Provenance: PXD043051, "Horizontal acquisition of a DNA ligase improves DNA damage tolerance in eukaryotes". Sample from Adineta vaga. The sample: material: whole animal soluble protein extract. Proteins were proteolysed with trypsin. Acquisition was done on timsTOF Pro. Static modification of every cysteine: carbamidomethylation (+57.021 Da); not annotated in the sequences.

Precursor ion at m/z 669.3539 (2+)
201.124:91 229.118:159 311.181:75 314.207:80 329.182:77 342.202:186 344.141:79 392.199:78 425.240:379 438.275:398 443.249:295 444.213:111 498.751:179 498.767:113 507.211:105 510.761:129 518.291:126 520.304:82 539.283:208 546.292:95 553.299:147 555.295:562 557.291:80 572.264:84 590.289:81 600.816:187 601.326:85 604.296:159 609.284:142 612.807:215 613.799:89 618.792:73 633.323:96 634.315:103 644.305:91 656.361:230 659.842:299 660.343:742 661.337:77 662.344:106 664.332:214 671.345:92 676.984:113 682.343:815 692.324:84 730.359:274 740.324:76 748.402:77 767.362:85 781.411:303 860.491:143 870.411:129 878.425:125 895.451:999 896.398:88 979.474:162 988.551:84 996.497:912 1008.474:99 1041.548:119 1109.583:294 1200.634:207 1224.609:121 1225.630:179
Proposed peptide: LDITNVEDYKK
Match confidence: near certain
Modified residues: none | Elemental formula: C59H96N14O21 | Calculated mass: 1336.6874 Da | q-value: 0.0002 | Measured neutral mass: 1336.693 Da
Peak identities:
* 201.12 = a2
* 229.12 = b2
* 314.21 = a3
* 329.18 = int(ITN)
* 342.20 = b3
* 425.24 = b4-H2O
* 438.28 = y3
* 443.25 = b4
* 498.75 = y8^2
* 507.21 = int(VEDY)
* 539.28 = b5-H2O
* 546.29 = y9-H2O^2
* 553.30 = y4
* 555.30 = y9^2
* 557.29 = b5
* 604.30 = y10-NH3^2
* 612.81 = y10^2
* 656.36 = b6
* 660.34 = precursor-H2O^2
* 664.33 = y5-H2O
* 682.34 = y5
* 781.41 = y6
* 878.43 = y7-NH3
* 895.45 = y7
* 979.47 = y8-NH3
* 996.50 = y8
* 1109.58 = y9
* 1224.61 = y10